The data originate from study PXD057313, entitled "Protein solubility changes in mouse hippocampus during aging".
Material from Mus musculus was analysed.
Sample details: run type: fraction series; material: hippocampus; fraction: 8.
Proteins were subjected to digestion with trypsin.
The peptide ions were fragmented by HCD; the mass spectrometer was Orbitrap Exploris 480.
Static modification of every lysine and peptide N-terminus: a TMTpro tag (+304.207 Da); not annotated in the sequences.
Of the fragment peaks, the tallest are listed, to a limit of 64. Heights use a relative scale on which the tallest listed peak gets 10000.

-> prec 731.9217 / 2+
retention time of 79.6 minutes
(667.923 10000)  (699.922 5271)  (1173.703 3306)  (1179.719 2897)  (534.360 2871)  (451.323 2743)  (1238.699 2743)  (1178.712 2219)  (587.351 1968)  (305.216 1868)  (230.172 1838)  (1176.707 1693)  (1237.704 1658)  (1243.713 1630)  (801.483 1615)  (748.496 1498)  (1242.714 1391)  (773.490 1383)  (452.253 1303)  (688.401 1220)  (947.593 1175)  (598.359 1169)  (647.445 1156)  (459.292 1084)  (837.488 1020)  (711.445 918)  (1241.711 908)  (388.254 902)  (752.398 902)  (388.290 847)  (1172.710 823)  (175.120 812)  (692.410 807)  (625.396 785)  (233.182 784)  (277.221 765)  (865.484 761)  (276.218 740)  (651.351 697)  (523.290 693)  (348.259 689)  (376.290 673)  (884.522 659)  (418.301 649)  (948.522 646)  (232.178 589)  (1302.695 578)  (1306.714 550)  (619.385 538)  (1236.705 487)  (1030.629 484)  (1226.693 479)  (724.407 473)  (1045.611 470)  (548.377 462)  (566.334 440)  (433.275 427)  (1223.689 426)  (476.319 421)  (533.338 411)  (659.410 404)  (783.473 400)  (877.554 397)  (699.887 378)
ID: M[+15.9949]AQTIM[+15.9949]K
Probability correct: 90%
Alternatives: none in contention
Modified residues: oxidation on M1 and oxidation on M6 | Formula: C50[13C]14H113N11[15N]4O18S2 | Backbone bonds with an ion: 6 of 6 | From protein: V-type proton ATPase subunit D (Atp6v1d, P57746) | Species: Mus musculus | Observed mass: 1461.829 Da | Residues whose order the peaks leave open: none
Fragment ions:
(667.923 10000)(none)  (699.922 5271)(precursor-CH4SO++)  (1173.703 3306)(none)  (1179.719 2897)(none)  (534.360 2871)(y2-CH4SO)  (451.323 2743)(y1)  (1238.699 2743)(none)  (1178.712 2219)(none)  (587.351 1968)(b3-CH4SO)  (305.216 1868)(intact tag)  (230.172 1838)(none)  (1176.707 1693)(none)  (1237.704 1658)(none)  (1243.713 1630)(none)  (801.483 1615)(b5-CH4SO)  (748.496 1498)(y4-CH4SO)  (1242.714 1391)(none)  (773.490 1383)(none)  (452.253 1303)(b1)  (688.401 1220)(b4-CH4SO)  (947.593 1175)(y6-CH4SO)  (598.359 1169)(y2)  (647.445 1156)(y3-CH4SO)  (459.292 1084)(b2-CH4SO)  (837.488 1020)(a5)  (711.445 918)(y3)  (1241.711 908)(none)  (388.254 902)(none)  (752.398 902)(b4)  (388.290 847)(none)  (1172.710 823)(none)  (175.120 812)(none)  (692.410 807)(none)  (625.396 785)(none)  (233.182 784)(none)  (277.221 765)(none)  (865.484 761)(b5)  (276.218 740)(none)  (651.351 697)(b3)  (523.290 693)(b2)  (348.259 689)(none)  (376.290 673)(none)  (884.522 659)(none)  (418.301 649)(none)  (948.522 646)(b6-CH4SO)  (232.178 589)(none)  (1302.695 578)(none)  (1306.714 550)(none)  (619.385 538)(none)  (1236.705 487)(none)  (1030.629 484)(none)  (1226.693 479)(none)  (724.407 473)(a4)  (1045.611 470)(none)  (548.377 462)(none)  (566.334 440)(none)  (433.275 427)(none)  (1223.689 426)(none)  (476.319 421)(none)  (533.338 411)(none)  (659.410 404)(none)  (783.473 400)(none)  (877.554 397)(none)  (699.887 378)(none)